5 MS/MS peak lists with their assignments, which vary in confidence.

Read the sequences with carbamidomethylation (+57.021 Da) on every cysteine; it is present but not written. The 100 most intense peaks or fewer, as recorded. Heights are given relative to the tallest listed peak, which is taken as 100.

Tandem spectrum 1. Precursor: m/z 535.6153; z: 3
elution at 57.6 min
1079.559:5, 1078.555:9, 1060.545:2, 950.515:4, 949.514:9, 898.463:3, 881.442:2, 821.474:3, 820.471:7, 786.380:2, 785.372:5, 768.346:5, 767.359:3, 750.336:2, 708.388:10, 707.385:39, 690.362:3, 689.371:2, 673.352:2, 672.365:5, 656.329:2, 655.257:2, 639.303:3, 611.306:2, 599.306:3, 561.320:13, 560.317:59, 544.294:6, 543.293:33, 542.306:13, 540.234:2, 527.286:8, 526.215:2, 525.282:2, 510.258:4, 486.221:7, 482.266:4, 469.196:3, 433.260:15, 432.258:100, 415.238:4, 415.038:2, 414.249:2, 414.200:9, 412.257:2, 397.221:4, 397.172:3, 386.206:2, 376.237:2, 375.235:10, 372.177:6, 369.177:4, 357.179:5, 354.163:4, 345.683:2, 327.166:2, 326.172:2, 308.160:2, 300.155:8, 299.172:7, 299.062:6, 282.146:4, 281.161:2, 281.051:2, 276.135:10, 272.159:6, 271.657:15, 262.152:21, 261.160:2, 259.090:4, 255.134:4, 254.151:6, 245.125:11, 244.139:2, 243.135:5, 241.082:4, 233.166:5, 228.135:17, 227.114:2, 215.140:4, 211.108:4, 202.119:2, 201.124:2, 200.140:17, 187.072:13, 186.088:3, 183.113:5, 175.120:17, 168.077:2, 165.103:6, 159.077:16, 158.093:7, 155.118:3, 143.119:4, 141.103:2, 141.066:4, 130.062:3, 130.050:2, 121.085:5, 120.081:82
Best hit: NAIN[Deamidated]IEELFQGISR
Confidence: 55%
Alternatives: N[Deamidated]AINIEELFQGISR, probability 45%
The fragments leave the site open.
Assignments under the best match:
immonium F: 120.081
immonium F iso1: 121.085
a2: 158.093
b2-18: 168.077
y1: 175.120
int IS-18: 183.113
b2: 186.088
int IS: 201.124
int IE-28: 215.140
int LF-28: 233.166
int IE: 243.135
y2-18: 244.139
y2-17: 245.125
int LF: 261.160
y2: 262.152
y5-18^2+: 271.657
y5-18^2+ iso1: 272.159
int FQ: 276.135
b3-18: 281.161
b3-17: 282.146
b3: 299.172
int AIN[Deamidated]: 300.155
y6-17^2+: 345.683
int IEE: 372.177
y3: 375.235
y3 iso1: 376.237
a4: 386.206
b4-17: 397.172
b4: 414.200
y4-18: 414.249
y4: 432.258
y4 iso1: 433.260
b5-17: 510.258
b5: 527.286
y5-18: 542.306
y5-17: 543.293
y5-17 iso1: 544.294
y5: 560.317
y5 iso1: 561.320
b6-17: 639.303
b6: 656.329
y6-18: 689.371
y6-17: 690.362
y6: 707.385
y6 iso1: 708.388
b7-18: 767.359
b7-17: 768.346
b7: 785.372
b7 iso1: 786.380
y7: 820.471
y7 iso1: 821.474
b8: 898.463
y8: 949.514
y8 iso1: 950.515
y9-18: 1060.545
y9: 1078.555
y9 iso1: 1079.559

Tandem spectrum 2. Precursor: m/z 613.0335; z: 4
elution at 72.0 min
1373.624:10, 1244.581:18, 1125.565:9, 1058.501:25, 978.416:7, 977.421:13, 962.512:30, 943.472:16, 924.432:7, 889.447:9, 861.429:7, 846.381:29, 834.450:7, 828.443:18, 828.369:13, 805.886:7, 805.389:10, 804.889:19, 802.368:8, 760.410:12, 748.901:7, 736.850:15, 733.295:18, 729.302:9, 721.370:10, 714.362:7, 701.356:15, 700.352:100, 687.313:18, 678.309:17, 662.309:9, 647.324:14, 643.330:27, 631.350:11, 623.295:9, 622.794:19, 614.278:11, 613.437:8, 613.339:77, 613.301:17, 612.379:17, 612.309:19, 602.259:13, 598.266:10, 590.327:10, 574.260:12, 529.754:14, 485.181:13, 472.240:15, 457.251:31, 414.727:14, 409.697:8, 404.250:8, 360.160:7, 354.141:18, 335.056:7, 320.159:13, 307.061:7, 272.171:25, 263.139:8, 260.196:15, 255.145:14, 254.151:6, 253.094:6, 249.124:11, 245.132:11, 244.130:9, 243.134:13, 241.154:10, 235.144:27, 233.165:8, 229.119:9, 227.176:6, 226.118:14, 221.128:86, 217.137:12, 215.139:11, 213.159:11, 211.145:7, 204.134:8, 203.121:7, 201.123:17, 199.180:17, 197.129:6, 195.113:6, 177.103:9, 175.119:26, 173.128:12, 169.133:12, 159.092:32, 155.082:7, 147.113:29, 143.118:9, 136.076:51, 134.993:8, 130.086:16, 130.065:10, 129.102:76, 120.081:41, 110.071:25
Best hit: TFTDHMLMVEWN[Deamidated]DKGWGQPR
Confidence: 99%
Backbone bonds with an ion: 16 of 19
Order not shown by the fragments: T1-F2, T3-D4, G17-Q18
Assignments:
immonium H: 110.071
immonium F: 120.081
immonium W: 159.092
y1: 175.119
int VE-28: 201.123
int ML-28: 217.137
a2: 221.128
int QP: 226.118
int VE: 229.119
int DK: 244.130
int ML: 245.132
b2: 249.124
int DH: 253.094
y2-17: 255.145
y2: 272.171
int TDH: 354.141
int MVE: 360.160
y7^2+: 414.727
y4: 457.251
y8^2+: 472.240
int TDHM: 485.181
y9^2+: 529.754
a5: 574.260
b5: 602.259
y10^2+: 622.794
y10^2+ iso1: 623.295
y5: 643.330
y16^3+: 662.309
y11-18^2+: 678.309
y11^2+: 687.313
y6: 700.352
y6 iso1: 701.356
b6: 733.295
y12^2+: 736.850
y13^2+: 802.368
b7-18: 828.369
y7: 828.443
b7: 846.381
y15^2+: 924.432
y8: 943.472
b8: 977.421
b8 iso1: 978.416
y9: 1058.501
y10: 1244.581
y11: 1373.624

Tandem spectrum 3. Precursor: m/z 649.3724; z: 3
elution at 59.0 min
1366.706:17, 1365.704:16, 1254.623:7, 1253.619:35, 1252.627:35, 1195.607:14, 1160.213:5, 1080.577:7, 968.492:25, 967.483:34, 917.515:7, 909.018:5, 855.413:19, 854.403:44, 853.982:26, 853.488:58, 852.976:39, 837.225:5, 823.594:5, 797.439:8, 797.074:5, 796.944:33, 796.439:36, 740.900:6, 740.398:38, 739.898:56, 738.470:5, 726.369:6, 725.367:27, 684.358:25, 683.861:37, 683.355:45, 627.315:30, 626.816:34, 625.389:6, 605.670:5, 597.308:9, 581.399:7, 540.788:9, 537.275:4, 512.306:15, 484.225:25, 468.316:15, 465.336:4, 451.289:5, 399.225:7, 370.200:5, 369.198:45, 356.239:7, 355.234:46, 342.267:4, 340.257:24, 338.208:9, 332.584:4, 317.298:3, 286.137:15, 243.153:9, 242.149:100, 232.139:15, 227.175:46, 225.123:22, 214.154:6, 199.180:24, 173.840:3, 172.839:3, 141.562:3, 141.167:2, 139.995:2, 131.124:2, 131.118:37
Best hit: IQLLLLGDLLEQLDHGR
Confidence: 99%
Backbone bonds with an ion: 14 of 16
Order not shown by the fragments: I1-Q2, G16-R17
Assignments:
int LL-28: 199.180
a2: 214.154
b2-17: 225.123
int LL: 227.175
y2: 232.139
b2: 242.149
b2 iso1: 243.153
int LGD: 286.137
b3-17: 338.208
int LLL: 340.257
b3: 355.234
b3 iso1: 356.239
y3: 369.198
y3 iso1: 370.200
int LLGD: 399.225
b4-17: 451.289
b4: 468.316
y4: 484.225
y9^2+: 540.788
b5: 581.399
y5: 597.308
y11^2+: 626.816
y11^2+ iso1: 627.315
y12^2+: 683.355
y12^2+ iso1: 683.861
y12^2+ iso2: 684.358
y6: 725.367
y6 iso1: 726.369
y13^2+: 739.898
y13^2+ iso1: 740.398
y13^2+ iso2: 740.900
y14^2+: 796.439
y14^2+ iso1: 796.944
y14^2+ iso2: 797.439
y15^2+: 852.976
y7: 854.403
y7 iso1: 855.413
y8: 967.483
y8 iso1: 968.492
y9: 1080.577
y10: 1195.607
y11: 1252.627
y12: 1365.704
y12 iso1: 1366.706

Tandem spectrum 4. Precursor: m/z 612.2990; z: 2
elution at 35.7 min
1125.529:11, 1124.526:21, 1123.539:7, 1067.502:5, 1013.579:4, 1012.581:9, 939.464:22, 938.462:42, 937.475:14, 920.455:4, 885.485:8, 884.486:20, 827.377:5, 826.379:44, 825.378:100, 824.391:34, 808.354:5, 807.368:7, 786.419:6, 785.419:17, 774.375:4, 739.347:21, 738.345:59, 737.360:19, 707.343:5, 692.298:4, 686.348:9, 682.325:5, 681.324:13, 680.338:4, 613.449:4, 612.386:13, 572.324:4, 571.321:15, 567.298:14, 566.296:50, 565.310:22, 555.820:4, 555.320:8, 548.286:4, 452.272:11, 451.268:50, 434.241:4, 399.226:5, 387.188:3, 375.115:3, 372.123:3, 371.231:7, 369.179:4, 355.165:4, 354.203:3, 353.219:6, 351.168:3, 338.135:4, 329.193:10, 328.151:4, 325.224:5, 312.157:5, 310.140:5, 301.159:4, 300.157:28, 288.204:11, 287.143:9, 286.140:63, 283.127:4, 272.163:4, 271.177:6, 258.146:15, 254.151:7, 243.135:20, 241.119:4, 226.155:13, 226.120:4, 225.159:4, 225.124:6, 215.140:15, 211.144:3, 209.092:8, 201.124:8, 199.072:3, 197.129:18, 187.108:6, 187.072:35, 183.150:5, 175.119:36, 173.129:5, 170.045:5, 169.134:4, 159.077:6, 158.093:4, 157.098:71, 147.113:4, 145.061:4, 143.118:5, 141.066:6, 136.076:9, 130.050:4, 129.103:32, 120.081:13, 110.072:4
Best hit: VGELSGDN[Deamidated]YLR
Confidence: 99%
Backbone bonds with an ion: 10 of 10
Order not shown by the fragments: none
Assignments:
a2: 129.103
immonium Y: 136.076
int SG: 145.061
b2: 157.098
y1-17: 158.093
int GE-28: 159.077
int LS-28: 173.129
y1: 175.119
int GE: 187.072
int LS: 201.124
int EL-28: 215.140
int EL-18: 225.124
int EL: 243.135
a3: 258.146
y2-17: 271.177
b3: 286.140
b3 iso1: 287.143
y2: 288.204
int GEL: 300.157
int GEL iso1: 301.159
a4: 371.231
int SGDN[Deamidated]: 375.115
int GELS: 387.188
b4: 399.226
y3-17: 434.241
y3: 451.268
y3 iso1: 452.272
y4-18: 548.286
y4: 566.296
y4 iso1: 567.298
y5: 681.324
y5 iso1: 682.325
y6: 738.345
y6 iso1: 739.347
y7-18: 807.368
y7-17: 808.354
y7: 825.378
y7 iso1: 826.379
y7 iso2: 827.377
y8-18: 920.455
y8: 938.462
y8 iso1: 939.464
y9: 1067.502
y10: 1124.526
y10 iso1: 1125.529

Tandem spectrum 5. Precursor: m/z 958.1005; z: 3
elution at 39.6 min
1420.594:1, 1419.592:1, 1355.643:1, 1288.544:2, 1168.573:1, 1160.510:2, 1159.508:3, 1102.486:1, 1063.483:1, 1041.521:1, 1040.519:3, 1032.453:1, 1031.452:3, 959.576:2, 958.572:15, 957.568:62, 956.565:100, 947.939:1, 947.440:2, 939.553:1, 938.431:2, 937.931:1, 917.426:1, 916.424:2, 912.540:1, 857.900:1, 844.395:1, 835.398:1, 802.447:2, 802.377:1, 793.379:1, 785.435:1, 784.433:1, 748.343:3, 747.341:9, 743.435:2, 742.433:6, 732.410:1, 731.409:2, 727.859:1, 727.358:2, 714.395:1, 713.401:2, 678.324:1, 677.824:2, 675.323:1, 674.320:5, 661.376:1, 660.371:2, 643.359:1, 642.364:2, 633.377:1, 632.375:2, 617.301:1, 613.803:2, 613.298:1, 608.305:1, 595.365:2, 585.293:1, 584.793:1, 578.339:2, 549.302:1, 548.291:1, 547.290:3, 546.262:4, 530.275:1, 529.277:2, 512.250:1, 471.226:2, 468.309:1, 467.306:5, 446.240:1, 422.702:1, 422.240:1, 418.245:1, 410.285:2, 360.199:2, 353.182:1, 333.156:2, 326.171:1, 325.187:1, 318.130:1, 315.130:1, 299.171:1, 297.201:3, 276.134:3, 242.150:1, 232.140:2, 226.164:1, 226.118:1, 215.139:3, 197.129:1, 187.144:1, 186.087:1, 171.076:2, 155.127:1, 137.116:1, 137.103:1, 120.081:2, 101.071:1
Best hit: RPQYSN[Deamidated]PPVQGEVMEGADNQGAGEQGR
Confidence: 60%
Alternatives: RPQ[Deamidated]YSNPPVQGEVMEGADNQGAGEQGR, probability 40%
The fragments leave the site open.
Assignments under the best match:
immonium Q: 101.071
int GAG: 186.087
a2: 226.164
y2: 232.140
int QGE: 315.130
int PVQ: 325.187
y3: 360.199
int PPVQ: 422.240
b7^2+: 422.702
b8^2+: 471.226
b9-17^2+: 512.250
y5: 546.262
b10^2+: 584.793
int PPVQGE: 608.305
b11^2+: 613.298
b11^2+ iso1: 613.803
y6: 617.301
y7: 674.320
y7 iso1: 675.323
b12^2+: 677.824
b12^2+ iso1: 678.324
b13^2+: 727.358
b13^2+ iso1: 727.859
b6: 747.341
b6 iso1: 748.343
y8: 802.377
b7: 844.395
y9: 916.424
y9 iso1: 917.426
y10: 1031.452
y10 iso1: 1032.453
b9: 1040.519
b9 iso1: 1041.521
y21^2+: 1063.483
y11: 1102.486
y12: 1159.508
y12 iso1: 1160.510
b10: 1168.573
y13: 1288.544
y14: 1419.592
y14 iso1: 1420.594

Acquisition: Sample: Homo sapiens. Protein cleavage by trypsin. Precursors were fragmented using HCD.